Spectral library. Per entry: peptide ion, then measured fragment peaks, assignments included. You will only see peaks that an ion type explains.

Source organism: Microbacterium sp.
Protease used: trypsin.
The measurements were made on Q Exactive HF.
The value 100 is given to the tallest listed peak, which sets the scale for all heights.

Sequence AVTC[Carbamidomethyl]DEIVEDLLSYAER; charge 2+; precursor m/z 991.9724
143.118 45 a2
171.113 48 b2
173.129 16 internal-VT-CO
175.119 51 y1
201.087 12 internal-AE
201.123 21 internal-VT
234.092 8 internal-TC[Carbamidomethyl]-CO
245.078 8 internal-DE
254.150 11 b3-H2O
262.086 39 internal-TC[Carbamidomethyl]
272.161 19 b3
276.065 18 internal-C[Carbamidomethyl]D
304.161 15 y2
358.164 16 internal-DEI
375.199 37 y3
377.112 55 internal-TC[Carbamidomethyl]D
405.108 34 internal-C[Carbamidomethyl]DE
506.157 36 internal-TC[Carbamidomethyl]DE
518.194 11 internal-C[Carbamidomethyl]DEI
538.258 24 y4
539.272 12 y9-H2O^2
547.220 9 b5
625.294 64 y5
658.254 12 b6-H2O
676.259 19 b6
738.381 26 y6
771.338 5 b7-H2O
789.339 15 b7
851.459 33 y7
966.491 39 y8
967.491 40 y8 iso1
1095.537 79 y9
1096.535 88 y9 iso1
1194.604 100 y10
1307.690 33 y11
1436.725 14 y12
1551.759 15 y13
Probability correct: 0.99

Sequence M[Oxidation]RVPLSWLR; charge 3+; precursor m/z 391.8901
86.097 23 immonium L/I
158.093 5 y1-NH3
159.091 15 immonium W
175.119 41 y1
240.145 9 b2-CH4SO
246.124 9 internal-SW-CO
271.176 10 y2-NH3
274.118 13 internal-SW
288.202 25 y2
304.144 23 b2
339.212 8 b3-CH4SO
375.217 19 a3
403.212 100 b3
474.284 17 y3
561.315 55 y4
Probability correct: 0.99